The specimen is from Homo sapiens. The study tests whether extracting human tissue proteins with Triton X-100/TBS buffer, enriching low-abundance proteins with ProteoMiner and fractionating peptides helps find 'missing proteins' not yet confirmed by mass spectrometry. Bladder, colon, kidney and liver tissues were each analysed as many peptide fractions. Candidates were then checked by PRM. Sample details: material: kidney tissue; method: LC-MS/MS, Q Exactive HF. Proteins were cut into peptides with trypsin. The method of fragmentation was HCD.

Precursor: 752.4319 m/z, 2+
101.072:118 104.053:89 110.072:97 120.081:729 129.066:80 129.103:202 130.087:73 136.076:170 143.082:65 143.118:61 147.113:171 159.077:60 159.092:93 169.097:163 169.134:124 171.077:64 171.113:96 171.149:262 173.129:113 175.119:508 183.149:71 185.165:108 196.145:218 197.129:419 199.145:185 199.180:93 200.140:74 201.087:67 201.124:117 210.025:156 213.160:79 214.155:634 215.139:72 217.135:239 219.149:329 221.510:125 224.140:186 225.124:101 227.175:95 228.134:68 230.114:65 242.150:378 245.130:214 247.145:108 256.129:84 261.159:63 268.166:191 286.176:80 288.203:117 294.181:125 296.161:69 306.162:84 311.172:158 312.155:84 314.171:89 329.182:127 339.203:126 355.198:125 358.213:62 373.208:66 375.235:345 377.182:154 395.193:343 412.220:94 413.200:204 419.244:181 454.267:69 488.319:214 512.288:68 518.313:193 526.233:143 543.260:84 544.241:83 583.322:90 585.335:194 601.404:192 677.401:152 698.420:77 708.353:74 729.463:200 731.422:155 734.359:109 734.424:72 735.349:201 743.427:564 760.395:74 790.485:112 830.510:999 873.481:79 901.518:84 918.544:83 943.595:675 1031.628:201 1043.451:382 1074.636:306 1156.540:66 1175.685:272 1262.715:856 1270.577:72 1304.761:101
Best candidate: QLSTMITQLISLR
ID confidence: almost certain, 99%
Molecular formula: C65H118N18O20S; Precursor mass error: +0.1 ppm; Intensity explained: 48%; Bonds covered: 11 of 12; From protein: Transcription factor SOX-6 (SOX6, P35712); Protein positions: 190-202
Annotated peaks:
101.072	a_1
104.053	imm. M
173.129	internal-LS-CO
175.119	y_1
197.129	internal-IT-H2O
199.180	internal-LI-CO
201.124	internal-LS
214.155	a_2
215.139	internal-IT
224.140	b_2-H2O
225.124	b_2-NH3
227.175	internal-LI
230.114	internal-TQ
242.150	b_2
288.203	y_2
311.172	b_3-H2O
312.155	b_3-NH3
329.182	b_3
358.213	y_3-NH3
375.235	y_3
412.220	b_4-H2O
413.200	b_4-NH3
488.319	y_4
543.260	b_5-H2O
544.241	b_5-NH3
601.404	y_5
729.463	y_6
743.427	prec-H2O^2
830.510	y_7
943.595	y_8
1074.636	y_9
1175.685	y_10
1262.715	y_11